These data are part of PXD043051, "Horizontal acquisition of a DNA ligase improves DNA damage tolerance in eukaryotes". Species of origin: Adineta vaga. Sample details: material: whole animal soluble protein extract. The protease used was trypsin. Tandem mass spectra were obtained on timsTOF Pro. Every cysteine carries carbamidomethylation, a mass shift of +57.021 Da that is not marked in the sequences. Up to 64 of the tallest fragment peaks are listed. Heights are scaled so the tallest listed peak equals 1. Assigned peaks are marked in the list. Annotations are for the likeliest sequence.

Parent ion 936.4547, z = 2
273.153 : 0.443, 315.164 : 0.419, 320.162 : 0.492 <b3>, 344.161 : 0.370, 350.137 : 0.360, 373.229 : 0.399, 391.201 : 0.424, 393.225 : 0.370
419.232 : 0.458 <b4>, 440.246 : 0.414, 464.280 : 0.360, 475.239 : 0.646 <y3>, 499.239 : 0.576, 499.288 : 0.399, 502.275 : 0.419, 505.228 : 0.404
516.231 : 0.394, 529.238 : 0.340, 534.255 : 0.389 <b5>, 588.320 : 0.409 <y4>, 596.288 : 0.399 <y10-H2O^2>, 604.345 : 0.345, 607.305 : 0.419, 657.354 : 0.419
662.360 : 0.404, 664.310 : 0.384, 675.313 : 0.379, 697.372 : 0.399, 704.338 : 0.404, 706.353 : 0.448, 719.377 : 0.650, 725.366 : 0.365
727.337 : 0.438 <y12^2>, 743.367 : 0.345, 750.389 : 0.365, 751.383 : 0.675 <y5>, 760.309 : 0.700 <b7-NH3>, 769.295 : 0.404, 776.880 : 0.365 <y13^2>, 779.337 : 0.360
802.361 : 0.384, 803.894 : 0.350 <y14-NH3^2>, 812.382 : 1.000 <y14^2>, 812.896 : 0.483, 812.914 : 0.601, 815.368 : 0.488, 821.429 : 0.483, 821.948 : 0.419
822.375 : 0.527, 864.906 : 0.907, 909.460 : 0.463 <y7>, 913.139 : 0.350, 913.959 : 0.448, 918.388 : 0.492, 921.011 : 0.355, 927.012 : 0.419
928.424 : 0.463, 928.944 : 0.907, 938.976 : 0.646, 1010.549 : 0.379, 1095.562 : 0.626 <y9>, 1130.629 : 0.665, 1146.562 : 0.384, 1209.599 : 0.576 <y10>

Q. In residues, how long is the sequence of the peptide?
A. Length: 16 residues.

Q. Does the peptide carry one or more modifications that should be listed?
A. None.

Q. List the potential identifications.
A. TFAVDENSVSAYLYHR (confidence 99%)

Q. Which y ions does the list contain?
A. y3, y4, y5, y7, y9, y10, y12, y13 and y14.

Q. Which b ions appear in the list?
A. b3, b4 and b5.

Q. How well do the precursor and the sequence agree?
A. Theoretical m/z = 936.4498, thus error = +5.3 ppm.